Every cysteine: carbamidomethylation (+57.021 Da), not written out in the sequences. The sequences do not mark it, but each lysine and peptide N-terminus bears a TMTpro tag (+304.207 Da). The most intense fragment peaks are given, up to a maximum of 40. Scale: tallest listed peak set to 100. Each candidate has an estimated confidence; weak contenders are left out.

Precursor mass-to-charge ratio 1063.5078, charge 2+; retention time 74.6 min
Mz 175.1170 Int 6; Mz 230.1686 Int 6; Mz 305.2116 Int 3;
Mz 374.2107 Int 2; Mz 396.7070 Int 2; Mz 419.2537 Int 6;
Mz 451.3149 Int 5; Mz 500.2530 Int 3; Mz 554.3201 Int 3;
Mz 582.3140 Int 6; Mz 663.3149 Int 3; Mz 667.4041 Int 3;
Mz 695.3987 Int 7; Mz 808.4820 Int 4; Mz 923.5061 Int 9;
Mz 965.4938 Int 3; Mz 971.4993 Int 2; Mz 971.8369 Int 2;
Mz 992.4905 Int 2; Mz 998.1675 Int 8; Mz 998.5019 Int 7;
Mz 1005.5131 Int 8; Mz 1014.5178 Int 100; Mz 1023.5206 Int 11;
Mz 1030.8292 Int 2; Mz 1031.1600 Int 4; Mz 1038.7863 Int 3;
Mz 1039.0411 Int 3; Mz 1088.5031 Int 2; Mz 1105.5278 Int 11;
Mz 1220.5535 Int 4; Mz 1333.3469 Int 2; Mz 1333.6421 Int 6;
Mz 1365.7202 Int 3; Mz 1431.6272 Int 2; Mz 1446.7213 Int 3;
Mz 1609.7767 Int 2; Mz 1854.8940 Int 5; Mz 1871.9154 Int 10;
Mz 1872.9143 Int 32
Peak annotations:
m/z 175.12: y1
m/z 374.21: y3
m/z 419.25: b1
m/z 582.31: b2
m/z 695.40: b3
m/z 808.48: b4
m/z 923.51: b5
m/z 1365.72: b9
m/z 500.25: y5-H3PO4
m/z 663.31: y6-H3PO4
m/z 1105.53: y10-H3PO4
m/z 1220.55: y11-H3PO4
m/z 1333.64: y12-H3PO4
m/z 1446.72: y13-H3PO4
m/z 1609.78: y14-H3PO4
m/z 554.32: a2
m/z 667.40: a3
m/z 1014.52: prec-H3PO4^2
m/z 305.21: intact tag
Best match: NYILDQTNVYGS(+79.97)AQR [very high]
Modified residues: phosphorylation on S12 | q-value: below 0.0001 | Observed mass: 2125.001 Da

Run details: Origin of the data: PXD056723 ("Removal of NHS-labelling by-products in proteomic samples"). Species in the dataset: Homo sapiens and Bos taurus. Sample details: strain: Expi293; material: cell line tryptic peptides; treatment: pooled quench conditions; extract: phosphopeptide enriched (Zr IMAC); pooled channels: Tris, hydroxylamine, methylamine quench. Protein digestion was performed with trypsin. Setup: Orbitrap Ascend, HCD.